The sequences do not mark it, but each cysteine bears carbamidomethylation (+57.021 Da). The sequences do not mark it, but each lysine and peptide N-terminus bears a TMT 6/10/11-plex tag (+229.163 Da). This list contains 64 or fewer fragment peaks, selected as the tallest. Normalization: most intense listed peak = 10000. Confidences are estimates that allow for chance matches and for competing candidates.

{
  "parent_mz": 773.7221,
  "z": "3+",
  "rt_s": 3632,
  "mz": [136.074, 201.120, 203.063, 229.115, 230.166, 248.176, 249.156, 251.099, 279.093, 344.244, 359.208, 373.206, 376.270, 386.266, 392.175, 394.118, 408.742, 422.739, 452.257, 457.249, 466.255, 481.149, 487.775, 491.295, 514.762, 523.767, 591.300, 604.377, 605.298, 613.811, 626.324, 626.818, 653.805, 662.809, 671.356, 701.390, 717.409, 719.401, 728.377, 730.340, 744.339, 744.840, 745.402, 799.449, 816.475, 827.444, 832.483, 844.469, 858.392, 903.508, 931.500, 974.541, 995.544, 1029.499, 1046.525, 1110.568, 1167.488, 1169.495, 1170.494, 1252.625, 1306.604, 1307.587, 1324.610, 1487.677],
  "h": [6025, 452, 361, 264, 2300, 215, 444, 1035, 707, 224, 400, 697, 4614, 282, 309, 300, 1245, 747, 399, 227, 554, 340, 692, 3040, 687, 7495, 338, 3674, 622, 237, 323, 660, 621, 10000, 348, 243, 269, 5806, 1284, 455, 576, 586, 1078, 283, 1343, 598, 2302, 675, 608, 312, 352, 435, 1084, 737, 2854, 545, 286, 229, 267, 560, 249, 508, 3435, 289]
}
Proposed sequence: RASGSGVSDYDYLDLDK, 0.99
Molecular formula: C95[13C]8H161N23[15N]2O35
Theoretical neutral mass: 2318.1796 Da
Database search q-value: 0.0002
Source protein: E3 ubiquitin-protein ligase TRIM9 (Trim9, Q8C7M3)
Protein positions: 51-67
Peaks accounted for: 136.074 immonium Y, 201.120 int. LD-CO, 203.063 int. SD, 229.115 int. LD, 230.166 cleaved tag, 251.099 int. DY-CO, 279.093 int. DY, 373.206 b6++, 376.270 y1, 386.266 b1, 392.175 int. DYL, 394.118 int. DYD, 422.739 b7++, 457.249 b8-H2O++, 466.255 b8++, 481.149 int. SDYD, 491.295 y2, 514.762 b9-H2O++, 523.767 b9++, 604.377 y3, 605.298 b10++, 653.805 b11-H2O++, 662.809 b11++, 671.356 b5-NH3, 701.390 y4-H2O, 717.409 a6, 719.401 y4, 728.377 b6-NH3, 744.339 b12++, 744.840 b12++ iso1, 745.402 b6, 816.475 a7, 827.444 b7-NH3, 832.483 y5, 844.469 b7, 858.392 b14++, 903.508 a8, 931.500 b8, 995.544 y6, 1029.499 b9-NH3, 1046.525 b9, 1110.568 y7, 1306.604 b11-H2O, 1307.587 b11-NH3, 1324.610 b11, 1487.677 b12

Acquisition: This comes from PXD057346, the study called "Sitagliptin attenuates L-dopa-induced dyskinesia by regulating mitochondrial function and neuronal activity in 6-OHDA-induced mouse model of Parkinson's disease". Sample origin: Mus musculus. The study tests whether sitagliptin, an antidiabetic drug, reduces L-dopa-induced dyskinesia in a mouse model of Parkinson's disease made by unilateral 6-OHDA lesion. Lesioned mice received L-dopa with vehicle or with sitagliptin for 11 days, and striatal proteomes were compared by TMT 11-plex labelling with high-pH fractionation. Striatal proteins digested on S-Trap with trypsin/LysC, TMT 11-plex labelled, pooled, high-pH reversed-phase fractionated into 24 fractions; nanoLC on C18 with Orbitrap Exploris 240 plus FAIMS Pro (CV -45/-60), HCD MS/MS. The sample: run type: fraction series; material: striatum; mixed conditions: vehicle + L-dopa and sitagliptin + L-dopa; fraction: fraction 11. Digestion of the proteins employed trypsin. Acquisition: HCD on Orbitrap Exploris 240.